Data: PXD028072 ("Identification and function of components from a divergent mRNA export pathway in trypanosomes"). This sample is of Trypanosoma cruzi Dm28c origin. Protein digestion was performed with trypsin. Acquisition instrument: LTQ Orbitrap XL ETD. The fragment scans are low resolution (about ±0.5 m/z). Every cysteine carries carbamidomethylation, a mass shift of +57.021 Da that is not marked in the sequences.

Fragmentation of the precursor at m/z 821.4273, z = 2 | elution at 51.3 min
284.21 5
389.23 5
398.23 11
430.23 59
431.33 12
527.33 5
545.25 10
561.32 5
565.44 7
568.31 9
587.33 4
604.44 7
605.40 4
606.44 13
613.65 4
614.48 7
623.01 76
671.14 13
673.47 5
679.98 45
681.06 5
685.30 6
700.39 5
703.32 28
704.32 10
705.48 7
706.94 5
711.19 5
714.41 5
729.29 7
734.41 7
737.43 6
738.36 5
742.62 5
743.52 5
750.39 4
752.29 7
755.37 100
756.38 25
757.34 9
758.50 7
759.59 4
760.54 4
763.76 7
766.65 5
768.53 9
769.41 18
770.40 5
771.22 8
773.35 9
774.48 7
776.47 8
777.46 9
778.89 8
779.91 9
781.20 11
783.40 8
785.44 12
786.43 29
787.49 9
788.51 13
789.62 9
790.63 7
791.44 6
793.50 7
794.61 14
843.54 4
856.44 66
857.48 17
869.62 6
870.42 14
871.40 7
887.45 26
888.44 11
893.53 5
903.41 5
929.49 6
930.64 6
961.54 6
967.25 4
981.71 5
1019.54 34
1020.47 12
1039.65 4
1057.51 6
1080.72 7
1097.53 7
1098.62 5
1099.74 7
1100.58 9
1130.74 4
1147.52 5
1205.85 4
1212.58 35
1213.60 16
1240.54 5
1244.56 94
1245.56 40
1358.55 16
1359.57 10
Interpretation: ALVNPQYTPLDPEGK
Estimated confidence: 0.99
Monoisotopic mass: 1640.8410 Da; Error: -0.6 ppm; Bonds covered: 8 of 14; From protein: BRCT domain-containing protein (TCDM_05684, V5AY93); Species: Trypanosoma cruzi; Measured neutral mass: 1640.840 Da
Ions assigned: [(284.21, "b3"), (398.23, "b4"), (430.23, "y4"), (431.33, "y4+i"), (545.25, "y5"), (606.44, "b6-NH3"), (623.01, "y11^2"), (679.98, "y12^2"), (737.43, "y7-H2O"), (755.37, "y7"), (756.38, "y7+i"), (769.41, "b7-NH3"), (770.40, "b7-NH3+i"), (786.43, "b7"), (787.49, "b7+i"), (856.44, "y8"), (857.48, "y8+i"), (870.42, "b8-NH3"), (871.40, "b8-NH3+i"), (887.45, "b8"), (888.44, "b8+i"), (1019.54, "y9"), (1020.47, "y9+i"), (1097.53, "b10"), (1098.62, "b10+i"), (1147.52, "y10"), (1212.58, "b11"), (1213.60, "b11+i"), (1244.56, "y11"), (1245.56, "y11+i"), (1358.55, "y12"), (1359.57, "y12+i")]